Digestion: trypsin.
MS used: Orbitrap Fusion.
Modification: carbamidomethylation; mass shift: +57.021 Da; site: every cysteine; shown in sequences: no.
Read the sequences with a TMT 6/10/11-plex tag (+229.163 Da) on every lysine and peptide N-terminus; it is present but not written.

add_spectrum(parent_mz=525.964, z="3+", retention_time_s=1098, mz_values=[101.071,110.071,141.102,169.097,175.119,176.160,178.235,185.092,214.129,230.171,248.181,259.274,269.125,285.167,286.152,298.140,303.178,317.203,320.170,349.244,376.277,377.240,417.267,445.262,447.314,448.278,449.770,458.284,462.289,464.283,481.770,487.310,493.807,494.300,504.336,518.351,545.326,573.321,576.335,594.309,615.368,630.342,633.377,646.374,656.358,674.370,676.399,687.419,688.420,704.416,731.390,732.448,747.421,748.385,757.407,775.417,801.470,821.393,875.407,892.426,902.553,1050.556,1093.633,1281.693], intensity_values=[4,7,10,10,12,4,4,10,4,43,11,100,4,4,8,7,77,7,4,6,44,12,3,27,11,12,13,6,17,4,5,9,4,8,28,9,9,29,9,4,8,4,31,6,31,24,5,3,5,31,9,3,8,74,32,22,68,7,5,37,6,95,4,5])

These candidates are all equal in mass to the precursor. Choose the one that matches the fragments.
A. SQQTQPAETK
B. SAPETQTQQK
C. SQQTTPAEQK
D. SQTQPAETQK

Answer: C

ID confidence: 99%
Explained peaks:
mz,ion
376.277,y(1)
504.336,y(2)
633.377,y(3)
704.416,y(4)
801.470,y(5)
630.342,y(9)++
317.203,b(1)
445.262,b(2)
573.321,b(3)
674.370,b(4)
775.417,b(5)
487.310,y(2)-NH3
615.368,y(3)-H2O
656.358,b(4)-H2O
757.407,b(5)-H2O
417.267,a(2)
545.326,a(3)
646.374,a(4)
747.421,a(5)
298.140,internal-PAE
101.071,imm(Q)
230.171,whole tag